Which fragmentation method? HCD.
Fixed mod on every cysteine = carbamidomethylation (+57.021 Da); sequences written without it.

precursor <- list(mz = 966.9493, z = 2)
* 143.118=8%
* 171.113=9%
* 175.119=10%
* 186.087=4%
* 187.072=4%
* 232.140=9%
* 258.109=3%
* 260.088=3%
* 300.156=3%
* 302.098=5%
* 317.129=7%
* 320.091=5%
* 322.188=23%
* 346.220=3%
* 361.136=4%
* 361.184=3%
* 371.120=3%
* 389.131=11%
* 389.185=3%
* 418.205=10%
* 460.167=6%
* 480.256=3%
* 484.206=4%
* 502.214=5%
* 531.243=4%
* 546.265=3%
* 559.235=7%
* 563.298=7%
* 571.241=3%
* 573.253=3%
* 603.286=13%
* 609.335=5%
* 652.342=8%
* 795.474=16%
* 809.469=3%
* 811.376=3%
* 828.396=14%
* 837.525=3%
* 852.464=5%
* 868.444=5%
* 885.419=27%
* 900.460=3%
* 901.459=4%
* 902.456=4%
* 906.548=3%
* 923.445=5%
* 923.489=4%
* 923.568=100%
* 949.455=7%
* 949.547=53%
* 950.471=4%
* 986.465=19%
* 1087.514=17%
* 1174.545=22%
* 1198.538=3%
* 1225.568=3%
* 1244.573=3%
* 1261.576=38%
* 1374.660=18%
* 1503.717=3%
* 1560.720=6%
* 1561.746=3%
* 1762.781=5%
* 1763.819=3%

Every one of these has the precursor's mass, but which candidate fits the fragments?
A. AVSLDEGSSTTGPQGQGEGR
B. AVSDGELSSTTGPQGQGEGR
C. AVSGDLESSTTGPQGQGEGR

The answer is B. Matched b and y ions by option: 14 for A, 18 for B and 15 for C.

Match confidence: very high, 99%
Peak identities:
143.118 a_2
171.113 b_2
175.119 y_1
186.087 internal QG
187.072 internal GE
232.140 y_2
260.088 internal SDG
300.156 internal GEL
302.098 internal DGE
361.184 y_3
389.131 internal SDGE
418.205 y_4
531.243 a_6
546.265 y_5
559.235 b_6
603.286 y_6
811.376 y_8-NH3
828.396 y_8
885.419 y_9
986.465 y_10
1087.514 y_11
1174.545 y_12
1261.576 y_13
1374.660 y_14
1503.717 y_15
1560.720 y_16
1762.781 y_18